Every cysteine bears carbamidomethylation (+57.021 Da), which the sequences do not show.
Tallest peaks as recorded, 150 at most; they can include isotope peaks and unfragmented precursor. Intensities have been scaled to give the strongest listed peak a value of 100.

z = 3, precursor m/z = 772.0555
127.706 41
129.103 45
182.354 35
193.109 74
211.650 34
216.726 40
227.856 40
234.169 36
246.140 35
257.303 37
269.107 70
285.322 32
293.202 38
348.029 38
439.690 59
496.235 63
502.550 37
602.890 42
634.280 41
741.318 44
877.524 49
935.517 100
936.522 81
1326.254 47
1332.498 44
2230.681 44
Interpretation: HMLNNMHIQM(+15.99)LPLYSIQSK 0.90
Formula: C101H164N28O28S3
Precursor error: +0.6 ppm
Explained intensity: 37%
Source protein: Actin-like protein 6A isoform X1 (LOC113499955, A0A7E5W841)
Position in protein: 217-235
Residues whose order the peaks leave open: H1-M2, L3-N4, N5-M6, I8-L11, P12-K19
Matched peaks:
935.517 → y8+
269.107 → b2+
496.235 → b4+
741.318 → b6+
439.690 → b7++
129.103 → y1-H2O+
936.522 → y8+ M+1

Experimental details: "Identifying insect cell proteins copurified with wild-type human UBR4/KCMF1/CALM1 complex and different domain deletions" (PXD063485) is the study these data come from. The specimen is from Trichoplusia ni. The sample: strain: High Five cells; material: purified recombinant human UBR4/KCMF1/CALM1 complex with copurified insect proteins; extract: HisTrap affinity and size-exclusion purification. enzyme=trypsin. Instrument: Orbitrap Exploris 480; fragmentation: HCD.